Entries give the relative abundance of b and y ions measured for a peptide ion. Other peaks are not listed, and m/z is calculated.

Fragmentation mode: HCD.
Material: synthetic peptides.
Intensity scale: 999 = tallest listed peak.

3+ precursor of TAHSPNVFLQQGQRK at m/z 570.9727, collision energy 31
147.113 333 y1
173.092 95 b2
310.151 428 b3
354.177 238 b7^2+
372.709 95 y6^2+
397.183 333 b4
429.251 238 y7^2+
488.294 523 y4
502.785 95 y8^2+
608.279 95 b6
609.341 48 y10^2+
616.353 856 y5
657.867 808 y11^2+
701.383 999 y12^2+
707.347 571 b7
744.411 951 y6
769.913 333 y13^2+
854.416 523 b8
857.495 571 y7
967.500 95 b9
1004.564 285 y8
1314.728 95 y11

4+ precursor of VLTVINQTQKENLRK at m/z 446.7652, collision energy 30
147.113 110 y1
213.160 300 b2
303.214 80 y2
314.207 160 b3
413.276 80 b4
416.298 40 y3
457.928 50 y11^3+
458.272 40 y7^2+
508.796 20 y8^2+
526.360 20 b5
530.341 120 y4
572.825 30 y9^2+
629.847 460 y10^2+
659.383 180 y5
686.389 999 y11^2+
735.923 250 y12^2+
786.447 120 y13^2+
1258.686 20 y10

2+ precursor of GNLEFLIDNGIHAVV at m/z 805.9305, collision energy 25
118.086 20 y1
172.072 390 b2
217.155 40 y2
285.156 500 b3
288.192 20 y3
414.198 460 b4
425.251 290 y4
538.335 30 y5
561.267 350 b5
595.356 150 y6
599.335 30 y11^2+
662.338 80 b12^2+
663.856 30 y12^2+
674.351 509 b6
697.857 260 b13^2+
709.399 240 y7
720.398 50 y13^2+
747.391 190 b14^2+
787.435 190 b7
824.426 919 y8
902.462 60 b8
937.510 999 y9
1016.505 40 b9
1050.594 699 y10
1073.526 20 b10
1186.610 20 b11
1197.663 679 y11
1323.669 30 b12
1326.705 230 y12
1394.706 30 b13
1439.789 20 y13

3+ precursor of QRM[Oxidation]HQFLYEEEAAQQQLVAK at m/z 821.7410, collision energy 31
147.113 230 y1
218.150 440 y2
317.218 260 y3
349.164 549 b5^2+
422.698 999 b6^2+
430.302 210 y4
479.240 949 b7^2+
558.361 190 y5
560.771 430 b8^2+
569.261 280 b4
625.293 450 b9^2+
686.420 310 y6
689.814 300 b10^2+
697.320 190 b5
754.335 589 b11^2+
789.854 609 b12^2+
814.478 280 y7
825.372 230 b13^2+
844.388 140 b6
885.515 679 y8
889.402 80 b14^2+
953.431 80 b15^2+
956.552 559 y9
1017.460 80 b16^2+
1085.595 280 y10
1120.536 70 b8
1214.638 260 y11
1343.680 280 y12
1506.743 80 y13

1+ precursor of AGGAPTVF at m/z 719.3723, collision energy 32
166.086 130 y1
186.087 380 b3
257.124 420 b4
265.155 330 y2
354.177 90 b5
455.225 130 b6
463.255 999 y4
554.293 120 b7

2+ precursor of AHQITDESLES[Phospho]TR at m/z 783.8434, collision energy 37
175.119 220 y1
209.103 999 b2
337.162 599 b3
450.246 60 b4

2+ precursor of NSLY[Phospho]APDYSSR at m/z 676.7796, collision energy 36
175.119 150 y1
202.082 250 b2
262.151 60 y2
315.166 200 b3
349.183 140 y3
362.667 80 y6^2+
512.246 679 y4
558.196 60 b4
627.273 100 y5
724.326 999 y6
795.363 599 y7
1038.393 589 y8
1151.477 100 y9